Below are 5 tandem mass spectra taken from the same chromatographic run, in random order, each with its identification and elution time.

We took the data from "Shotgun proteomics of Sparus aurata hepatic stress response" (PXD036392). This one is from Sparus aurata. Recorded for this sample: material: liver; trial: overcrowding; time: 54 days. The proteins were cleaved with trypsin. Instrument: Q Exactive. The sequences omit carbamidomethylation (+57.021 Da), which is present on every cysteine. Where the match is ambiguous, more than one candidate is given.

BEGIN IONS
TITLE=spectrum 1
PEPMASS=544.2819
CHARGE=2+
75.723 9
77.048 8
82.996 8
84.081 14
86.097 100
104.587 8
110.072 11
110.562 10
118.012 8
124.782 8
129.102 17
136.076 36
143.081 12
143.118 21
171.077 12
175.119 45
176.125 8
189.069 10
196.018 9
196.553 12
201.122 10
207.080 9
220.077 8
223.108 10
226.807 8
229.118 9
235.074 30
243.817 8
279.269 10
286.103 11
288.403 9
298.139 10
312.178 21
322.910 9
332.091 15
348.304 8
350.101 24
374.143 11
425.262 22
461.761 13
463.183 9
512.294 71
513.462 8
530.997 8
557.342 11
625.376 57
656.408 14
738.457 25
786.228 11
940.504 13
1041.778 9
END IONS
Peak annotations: 86.10 is imm. L/I, 512.29 is y4, 625.38 is y5, 175.12 is y1, 235.07 is b2, 738.46 is y6, 350.10 is b3, 425.26 is y3, 312.18 is y2, 332.09 is b3-H2O, 461.76 is y8-H2O++, 171.08 is b2-CH4SO, 286.10 is b3-CH4SO, 110.07 is imm. H, 201.12 is int(LS), 207.08 is a2, 229.12 is int(DL), 463.18 is b4
Likeliest peptide: M[+15.9949]SDLLSIHR
Match probability: 0.99
Next best: none
Recorded at 54.4 min

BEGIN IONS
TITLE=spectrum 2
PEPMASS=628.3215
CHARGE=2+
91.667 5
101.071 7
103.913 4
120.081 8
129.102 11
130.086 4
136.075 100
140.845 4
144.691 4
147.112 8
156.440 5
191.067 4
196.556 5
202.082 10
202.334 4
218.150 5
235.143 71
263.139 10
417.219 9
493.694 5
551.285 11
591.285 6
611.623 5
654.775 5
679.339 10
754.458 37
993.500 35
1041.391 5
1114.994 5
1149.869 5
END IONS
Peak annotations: 136.08 is imm. Y, 235.14 is a2, 993.50 is y9, 129.10 is y1-H2O, 551.29 is y5, 202.08 is int(SN), 263.14 is b2, 679.34 is y6, 147.11 is y1, 101.07 is imm. Q, 218.15 is y2, 130.09 is y1-NH3
Likeliest peptide: YVSNLQTTMAK
Match probability: 0.99
Next best: none
Recorded at 40.6 min

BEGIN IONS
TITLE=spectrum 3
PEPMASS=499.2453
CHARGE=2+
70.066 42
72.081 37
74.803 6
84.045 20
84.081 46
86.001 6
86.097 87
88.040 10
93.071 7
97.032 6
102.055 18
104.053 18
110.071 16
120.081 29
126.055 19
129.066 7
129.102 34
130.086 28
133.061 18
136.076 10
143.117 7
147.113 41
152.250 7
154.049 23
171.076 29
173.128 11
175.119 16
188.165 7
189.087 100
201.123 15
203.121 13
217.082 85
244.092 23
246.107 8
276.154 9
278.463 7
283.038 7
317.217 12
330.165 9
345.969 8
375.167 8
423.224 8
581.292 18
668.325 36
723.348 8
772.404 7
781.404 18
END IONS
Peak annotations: 189.09 is a2, 86.10 is imm. L/I, 217.08 is b2, 84.08 is imm. K-NH3, 147.11 is y1, 668.33 is y6, 129.10 is y1-H2O, 120.08 is imm. F, 130.09 is y1-NH3, 84.05 is imm. E-H2O, 581.29 is y5, 781.40 is y7, 102.06 is imm. E, 201.12 is int(LS), 173.13 is int(LS-CO), 276.15 is y2, 330.17 is b3, 423.22 is y3, 246.11 is int(SGT)
Likeliest peptide: SELSGTFEK
Match probability: 0.99
Next best: none
Recorded at 35.9 min

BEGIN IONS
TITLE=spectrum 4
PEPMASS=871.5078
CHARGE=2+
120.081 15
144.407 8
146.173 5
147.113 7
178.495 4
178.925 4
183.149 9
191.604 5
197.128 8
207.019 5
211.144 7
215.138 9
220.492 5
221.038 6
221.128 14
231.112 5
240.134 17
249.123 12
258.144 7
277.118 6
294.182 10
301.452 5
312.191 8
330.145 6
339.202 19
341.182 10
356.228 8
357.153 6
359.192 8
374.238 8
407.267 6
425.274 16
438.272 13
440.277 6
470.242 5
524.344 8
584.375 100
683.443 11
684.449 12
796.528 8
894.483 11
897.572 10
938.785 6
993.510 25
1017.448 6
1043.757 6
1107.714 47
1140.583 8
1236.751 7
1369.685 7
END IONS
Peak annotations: 584.38 is y5, 1107.71 is y10, 339.20 is int(PIQ), 240.13 is b3-H2O, 425.27 is int(PLTL), 120.08 is imm. F, 221.13 is int(TF-CO), 438.27 is int(VPIQ), 249.12 is int(TF), 683.44 is y6, 294.18 is int(PLT-H2O), 341.18 is b4-H2O, 897.57 is y8, 215.14 is int(LT), 183.15 is int(PL-CO), 197.13 is int(VP), 312.19 is int(PLT), 796.53 is y7, 359.19 is b4, 374.24 is y3, 524.34 is int(PLTLV), 356.23 is y3-H2O, 258.14 is b3, 147.11 is y1, 1236.75 is y11, 211.14 is int(PL), 277.12 is int(FE), 231.11 is int(TF-H2O)
Likeliest peptide: GSLTFEPLTLVPIQVK
Match probability: 0.99
Next best: none
Recorded at 143.4 min

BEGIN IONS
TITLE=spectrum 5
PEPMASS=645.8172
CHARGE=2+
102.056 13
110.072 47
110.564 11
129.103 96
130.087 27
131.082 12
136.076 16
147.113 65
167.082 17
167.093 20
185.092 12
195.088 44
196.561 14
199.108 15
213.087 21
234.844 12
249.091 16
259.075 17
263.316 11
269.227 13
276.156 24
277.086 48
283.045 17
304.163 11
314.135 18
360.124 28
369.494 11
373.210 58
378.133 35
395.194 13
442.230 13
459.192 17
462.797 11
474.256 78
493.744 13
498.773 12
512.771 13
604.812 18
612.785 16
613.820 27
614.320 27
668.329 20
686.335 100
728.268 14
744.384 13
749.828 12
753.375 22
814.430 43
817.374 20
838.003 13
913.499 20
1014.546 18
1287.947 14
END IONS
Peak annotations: 686.34 is y6, 129.10 is y1-H2O, 474.26 is y4, 147.11 is y1, 373.21 is y3, 277.09 is b2, 814.43 is y7, 378.13 is b3, 360.12 is b3-H2O, 130.09 is y1-NH3, 614.32 is p-CH4SO++ isotope, 613.82 is p-CH4SO++, 276.16 is y2, 753.38 is b7-CH4SO, 213.09 is b2-CH4SO, 817.37 is b7, 913.50 is y8, 668.33 is y6-H2O, 314.14 is b3-CH4SO, 1014.55 is y9, 459.19 is b4-H2O, 259.08 is b2-H2O, 249.09 is a2, 199.11 is int(TP), 102.06 is imm. E, 442.23 is int(KPDT), 498.77 is y9-H2O++
Likeliest peptide: M[+15.9949]ETVKPDTPEK
Match probability: 0.99
Next best: none
Recorded at 19.3 min